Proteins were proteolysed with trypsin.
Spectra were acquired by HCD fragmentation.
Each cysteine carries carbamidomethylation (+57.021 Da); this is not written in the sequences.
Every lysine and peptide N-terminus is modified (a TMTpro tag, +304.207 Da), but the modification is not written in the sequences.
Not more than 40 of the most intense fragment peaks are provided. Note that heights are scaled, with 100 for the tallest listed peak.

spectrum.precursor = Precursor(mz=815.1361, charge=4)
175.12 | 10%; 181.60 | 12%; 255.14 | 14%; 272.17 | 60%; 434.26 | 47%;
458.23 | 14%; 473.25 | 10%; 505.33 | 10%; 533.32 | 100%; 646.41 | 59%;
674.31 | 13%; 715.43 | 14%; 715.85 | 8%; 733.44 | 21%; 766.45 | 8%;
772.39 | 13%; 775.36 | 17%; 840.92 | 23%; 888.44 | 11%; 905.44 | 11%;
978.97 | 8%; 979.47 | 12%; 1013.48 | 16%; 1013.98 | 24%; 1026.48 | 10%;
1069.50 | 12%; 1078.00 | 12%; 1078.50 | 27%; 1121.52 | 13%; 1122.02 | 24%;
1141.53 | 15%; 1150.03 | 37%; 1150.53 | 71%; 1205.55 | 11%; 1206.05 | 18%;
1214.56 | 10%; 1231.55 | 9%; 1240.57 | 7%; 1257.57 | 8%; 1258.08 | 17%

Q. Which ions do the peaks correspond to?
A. {"y1": 175.12, "y2": 272.17, "y4": 458.23, "y6": 674.31, "y7": 775.36, "y8": 888.44, "y12++": 715.85, "y13++": 772.39, "y14++": 840.92, "y15++": 905.44, "y16++": 978.97, "b1": 434.26, "b2": 533.32, "b3": 646.41, "b4": 733.44, "y2-NH3": 255.14, "y17-H3PO4++": 1013.48, "y18-H3PO4++": 1078.00, "y19-H3PO4++": 1121.52, "y20-H3PO4++": 1150.03, "b4-H2O": 715.43, "a2": 505.33, "y16++ isotope": 979.47, "y17-H3PO4++ isotope": 1013.98, "y18-H3PO4++ isotope": 1078.50, "y19-H3PO4++ isotope": 1122.02, "y20-H3PO4++ isotope": 1150.53}

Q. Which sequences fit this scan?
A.
1. EVLSQGSES[Phospho]FEHIREQELTSEGEPR: high, 90%
2. EVLSQGS[Phospho]ESFEHIREQELTSEGEPR: very low, 10%